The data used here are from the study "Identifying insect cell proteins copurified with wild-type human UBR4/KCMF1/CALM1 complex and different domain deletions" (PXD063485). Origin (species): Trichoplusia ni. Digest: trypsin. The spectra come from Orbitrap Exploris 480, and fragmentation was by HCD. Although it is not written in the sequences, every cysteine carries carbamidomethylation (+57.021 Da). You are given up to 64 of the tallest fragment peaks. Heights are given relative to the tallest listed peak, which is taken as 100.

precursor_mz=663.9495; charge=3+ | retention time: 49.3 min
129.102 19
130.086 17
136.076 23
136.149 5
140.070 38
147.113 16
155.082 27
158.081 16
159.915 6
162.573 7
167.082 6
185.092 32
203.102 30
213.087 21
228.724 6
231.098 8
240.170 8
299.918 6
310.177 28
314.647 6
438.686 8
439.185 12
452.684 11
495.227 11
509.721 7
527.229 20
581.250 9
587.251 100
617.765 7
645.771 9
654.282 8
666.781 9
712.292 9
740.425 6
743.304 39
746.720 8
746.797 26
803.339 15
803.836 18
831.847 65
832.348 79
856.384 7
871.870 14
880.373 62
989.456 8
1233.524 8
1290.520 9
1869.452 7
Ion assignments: y1 +K at 147.113 | y2 +Y at 310.177 | y4 +GC at 527.229 | y6 +SE at 743.304 | y7 +L at 856.384 | y10^2 +RCC at 666.781 | y11^2 +C at 746.797 | y12^2 +L at 803.339 | y13^2 +G at 831.847 | y14^2 +P at 880.373 | y14^3 at 587.251 | b2 +ET at 231.098 | y1-H2O at 129.102 | y1-NH3 at 130.086 | b2-H2O at 213.087 | a2 at 203.102 | internal PG at 155.082 | immonium Y at 136.076 | y12^2 iso1 at 803.836 | y13^2 iso1 at 832.348
Best candidate: ETPGLCRCCLSEGCYK, 0.99
Molecular formula: C79H128N24O28S4
Precursor mass error: +2.7 ppm
Bond coverage: 10 of 15
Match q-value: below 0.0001
Protein: PR domain zinc finger protein 5-like isoform X1 (LOC113505460, A0A7E5WT02)
Residues: 11-26
Protein's organism: Trichoplusia ni
Neutral mass: 1988.827 Da
Order not fixed by the main ion series: E1-T2, R7-C9, S11-E12, G13-C14